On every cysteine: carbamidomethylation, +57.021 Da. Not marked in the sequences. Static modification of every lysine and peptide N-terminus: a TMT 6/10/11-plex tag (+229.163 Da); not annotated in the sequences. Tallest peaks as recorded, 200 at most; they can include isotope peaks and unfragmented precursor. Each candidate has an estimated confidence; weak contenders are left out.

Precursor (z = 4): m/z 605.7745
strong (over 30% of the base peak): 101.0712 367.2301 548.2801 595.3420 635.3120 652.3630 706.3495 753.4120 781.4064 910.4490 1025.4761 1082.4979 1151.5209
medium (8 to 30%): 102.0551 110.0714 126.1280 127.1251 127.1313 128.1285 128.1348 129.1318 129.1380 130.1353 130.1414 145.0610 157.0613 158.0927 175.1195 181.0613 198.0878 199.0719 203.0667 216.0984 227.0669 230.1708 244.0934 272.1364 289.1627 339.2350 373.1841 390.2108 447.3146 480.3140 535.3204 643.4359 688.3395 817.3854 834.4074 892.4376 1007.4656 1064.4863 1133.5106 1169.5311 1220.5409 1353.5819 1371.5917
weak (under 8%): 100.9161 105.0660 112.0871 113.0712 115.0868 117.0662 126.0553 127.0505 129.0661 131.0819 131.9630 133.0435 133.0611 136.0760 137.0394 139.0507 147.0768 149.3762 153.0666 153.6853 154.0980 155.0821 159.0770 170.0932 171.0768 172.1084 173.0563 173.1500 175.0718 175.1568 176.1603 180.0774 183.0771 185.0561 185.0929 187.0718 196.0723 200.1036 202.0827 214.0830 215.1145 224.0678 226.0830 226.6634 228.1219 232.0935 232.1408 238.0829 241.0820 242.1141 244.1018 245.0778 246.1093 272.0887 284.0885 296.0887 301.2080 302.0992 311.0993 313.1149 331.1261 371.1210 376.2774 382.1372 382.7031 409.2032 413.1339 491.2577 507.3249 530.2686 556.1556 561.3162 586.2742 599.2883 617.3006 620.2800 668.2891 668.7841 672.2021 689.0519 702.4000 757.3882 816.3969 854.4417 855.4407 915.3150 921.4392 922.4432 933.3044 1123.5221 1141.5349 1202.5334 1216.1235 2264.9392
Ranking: {"HLDGEEDGSSDQSQASGTTGGR": "confident, 99%"}
Modified residues: only the fixed ones; Formula: C91[13C]4H151N30[15N]O43; Precursor error: +0.1 ppm; Matched intensity: 81%; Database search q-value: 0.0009; Neutral mass: 2419.069 Da
What each peak is: 175.1195: y1; 232.1408: y2; 289.1627: y3; 390.2108: y4; 491.2577: y5; 548.2801: y6; 635.3120: y7; 706.3495: y8; 834.4074: y9; 921.4392: y10; 367.2301: b1; 480.3140: b2; 595.3420: b3; 652.3630: b4; 781.4064: b5; 910.4490: b6; 1025.4761: b7; 1082.4979: b8; 1169.5311: b9; 1371.5917: b11; 158.0927: y1-NH3; 215.1145: y2-NH3; 272.1364: y3-NH3; 373.1841: y4-NH3; 530.2686: y6-H2O; 617.3006: y7-H2O; 688.3395: y8-H2O; 816.3969: y9-H2O; 817.3854: y9-NH3; 892.4376: b6-H2O; 1007.4656: b7-H2O; 1064.4863: b8-H2O; 1151.5209: b9-H2O; 1353.5819: b11-H2O; 339.2350: a1; 753.4120: a5; 1141.5349: a9; 117.0662: int(GS-CO); 127.0505: int(GS-H2O); 131.0819: int(AS-CO); 145.0610: int(GS); 147.0768: int(SS-CO); 157.0613: int(SS-H2O); 159.0770: int(AS); 172.1084: int(QA-CO); 173.0563: int(DG); 175.0718: int(SS); 185.0561: int(SD-H2O); 187.0718: int(GE); 198.0878: int(QS-H2O); 200.1036: int(QA); 203.0667: int(SD); 214.0830: int(GSS-H2O); 216.0984: int(QS); 227.0669: int(ED-H2O); 232.0935: int(GSS); 244.0934: int(DQ); 245.0778: int(ED); 246.1093: int(SGT); 284.0885: int(DGE-H2O); 302.0992: int(DGE); 313.1149: int(SDQ-H2O); 331.1261: int(SDQ); 101.0712: imm Q; 102.0551: imm E; 110.0714: imm H; 112.0871: imm R-NH3; 230.1708: whole tag; 126.1280: tag reporter; 127.1251: tag reporter; 127.1313: tag reporter; 128.1285: tag reporter; 128.1348: tag reporter; 129.1318: tag reporter; 129.1380: tag reporter; 130.1353: tag reporter; 130.1414: tag reporter

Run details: The sample derives from Homo sapiens. Peptides were generated by digestion with trypsin. For these measurements the instrument was Q Exactive HF-X. Charge deconvolution was applied to those fragments whose charge was readable.